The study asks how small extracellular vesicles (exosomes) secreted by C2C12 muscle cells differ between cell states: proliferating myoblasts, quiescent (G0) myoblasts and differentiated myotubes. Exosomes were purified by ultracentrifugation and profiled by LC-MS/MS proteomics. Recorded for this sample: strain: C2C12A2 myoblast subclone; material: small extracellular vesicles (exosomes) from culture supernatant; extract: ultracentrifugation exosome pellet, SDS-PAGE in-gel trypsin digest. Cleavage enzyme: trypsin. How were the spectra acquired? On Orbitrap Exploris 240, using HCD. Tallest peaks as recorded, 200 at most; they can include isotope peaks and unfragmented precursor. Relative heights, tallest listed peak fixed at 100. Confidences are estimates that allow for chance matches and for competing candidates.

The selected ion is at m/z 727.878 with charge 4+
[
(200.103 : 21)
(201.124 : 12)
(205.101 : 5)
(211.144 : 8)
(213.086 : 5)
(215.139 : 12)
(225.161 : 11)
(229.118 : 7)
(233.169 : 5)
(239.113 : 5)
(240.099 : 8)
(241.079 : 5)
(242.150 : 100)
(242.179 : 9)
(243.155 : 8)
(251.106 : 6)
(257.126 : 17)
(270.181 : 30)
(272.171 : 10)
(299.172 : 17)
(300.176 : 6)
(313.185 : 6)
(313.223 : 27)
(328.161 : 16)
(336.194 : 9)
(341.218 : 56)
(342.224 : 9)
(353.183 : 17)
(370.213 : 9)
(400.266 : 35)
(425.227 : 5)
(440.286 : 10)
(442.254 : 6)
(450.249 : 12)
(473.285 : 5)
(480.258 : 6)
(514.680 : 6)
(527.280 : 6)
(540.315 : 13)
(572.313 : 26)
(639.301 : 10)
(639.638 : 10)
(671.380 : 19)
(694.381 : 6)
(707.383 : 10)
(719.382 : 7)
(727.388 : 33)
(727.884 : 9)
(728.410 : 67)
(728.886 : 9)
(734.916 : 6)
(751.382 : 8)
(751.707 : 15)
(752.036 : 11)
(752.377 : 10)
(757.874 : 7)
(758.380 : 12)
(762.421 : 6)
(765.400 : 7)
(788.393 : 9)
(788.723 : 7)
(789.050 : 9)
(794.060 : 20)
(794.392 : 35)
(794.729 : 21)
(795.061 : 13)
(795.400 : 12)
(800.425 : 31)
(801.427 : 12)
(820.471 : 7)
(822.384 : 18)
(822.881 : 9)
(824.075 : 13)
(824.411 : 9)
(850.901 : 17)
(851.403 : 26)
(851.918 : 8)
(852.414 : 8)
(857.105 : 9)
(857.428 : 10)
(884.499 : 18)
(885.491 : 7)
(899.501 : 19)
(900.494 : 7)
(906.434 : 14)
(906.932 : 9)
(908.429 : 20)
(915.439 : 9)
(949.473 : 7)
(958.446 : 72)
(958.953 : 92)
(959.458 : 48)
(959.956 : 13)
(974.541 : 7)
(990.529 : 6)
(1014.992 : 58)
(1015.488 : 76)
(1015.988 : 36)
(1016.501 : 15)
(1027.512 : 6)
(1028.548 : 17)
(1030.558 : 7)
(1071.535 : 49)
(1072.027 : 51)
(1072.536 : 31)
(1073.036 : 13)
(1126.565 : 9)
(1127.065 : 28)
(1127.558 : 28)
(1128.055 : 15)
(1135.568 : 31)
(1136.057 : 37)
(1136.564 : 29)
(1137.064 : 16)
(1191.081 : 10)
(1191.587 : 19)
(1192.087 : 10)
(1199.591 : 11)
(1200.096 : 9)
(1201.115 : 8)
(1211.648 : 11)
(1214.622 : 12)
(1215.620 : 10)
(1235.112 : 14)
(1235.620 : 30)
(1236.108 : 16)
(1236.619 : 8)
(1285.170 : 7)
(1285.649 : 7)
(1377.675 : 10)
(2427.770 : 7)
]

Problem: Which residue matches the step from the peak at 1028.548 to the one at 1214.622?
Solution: The difference is 186.074, which corresponds to tryptophan (W), residue mass 186.079.

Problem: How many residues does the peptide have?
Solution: 26 residues long.

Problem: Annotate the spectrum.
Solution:
| m/z | ion |
|---|---|
| 272.171 | y2 +PR |
| 400.266 | y3 +K |
| 572.313 | y5 +GD |
| 671.380 | y6 +V |
| 336.194 | y6++ |
| 800.425 | y7 +E |
| 899.501 | y8 +V |
| 450.249 | y8++ |
| 1028.548 | y9 +E |
| 1214.622 | y10 +W |
| 1377.675 | y11 +Y |
| 757.874 | y12++ +H |
| 822.384 | y13++ +E |
| 850.901 | y14++ +G |
| 958.446 | y16++ +SQ |
| 639.301 | y16+++ |
| 1014.992 | y17++ +L |
| 1071.535 | y18++ +L |
| 1135.568 | y19++ +Q |
| 1199.591 | y20++ +Q |
| 1235.112 | y21++ +A |
| 242.150 | b3 +AVA |
| 341.218 | b4 +V |
| 440.286 | b5 +V |
| 1126.565 | y19-H2O++ |
| 1191.081 | y20-NH3++ |
| 313.223 | a4 |
| 200.103 | internal-AQ |
| 201.124 | internal-LS |
| 229.118 | internal-EV |
| 257.126 | internal-QQ |
| 270.181 | internal-VAV |
| 299.172 | internal-VAQ |
| 328.161 | internal-AQQ |
| 243.155 | b3 iso1 |
| 300.176 | internal-VAQ iso1 |
| 342.224 | b4 iso1 |
| 639.638 | y16+++ iso1 |
| 758.380 | y12++ iso1 |
| 801.427 | y7 iso1 |
| 822.881 | y13++ iso1 |
| 851.403 | y14++ iso1 |
| 958.953 | y16++ iso1 |
| 959.458 | y16++ iso2 |
| 959.956 | y16++ iso3 |
| 1015.488 | y17++ iso1 |
| 1015.988 | y17++ iso2 |
| 1191.587 | y20-NH3++ iso1 |
| 1192.087 | y20-NH3++ iso2 |
| 1200.096 | y20++ iso1 |
| 1215.620 | y10 iso1 |
| 1235.620 | y21++ iso1 |

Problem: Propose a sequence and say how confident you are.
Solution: AVAVVAQQLLSQGEHYWEVEVGDKPR (0.99)